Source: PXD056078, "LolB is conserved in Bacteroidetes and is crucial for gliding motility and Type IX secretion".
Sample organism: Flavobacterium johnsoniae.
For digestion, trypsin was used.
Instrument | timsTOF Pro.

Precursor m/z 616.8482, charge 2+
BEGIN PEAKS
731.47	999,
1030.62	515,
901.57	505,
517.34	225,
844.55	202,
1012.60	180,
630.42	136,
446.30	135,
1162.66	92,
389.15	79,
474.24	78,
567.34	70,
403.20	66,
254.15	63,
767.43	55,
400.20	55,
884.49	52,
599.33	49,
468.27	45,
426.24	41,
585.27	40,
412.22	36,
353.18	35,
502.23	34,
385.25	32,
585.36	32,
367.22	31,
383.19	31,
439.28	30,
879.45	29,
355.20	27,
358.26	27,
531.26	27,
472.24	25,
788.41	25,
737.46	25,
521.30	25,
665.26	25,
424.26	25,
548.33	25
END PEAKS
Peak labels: {"y4": 446.30, "y5 +A": 517.34, "y6 +I": 630.42, "y7 +T": 731.47, "y8 +I": 844.55, "y9 +G": 901.57, "y10 +E": 1030.62, "b4": 389.15, "b5 +I": 502.23, "y10-H2O": 1012.60, "b6-H2O": 585.27, "a5": 474.24, "int(GITI)": 385.25}
Suggested sequence: AMEGITIASLVK
Chance of being right: 0.99
PTMs: none | Theoretical neutral mass: 1231.6846 Da | Precursor mass error: -2.2 ppm | Explained intensity: 75% | Cleavages seen: 7 of 11 | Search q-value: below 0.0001 | Source protein: Transcriptional regulator, BadM/Rrf2 family (SAMN05444388_113105, A0A1M5UD17) | Protein positions: 125-136 | Precursor neutral mass: 1231.682 Da | Order taken from the database: A1-M2, S9-K12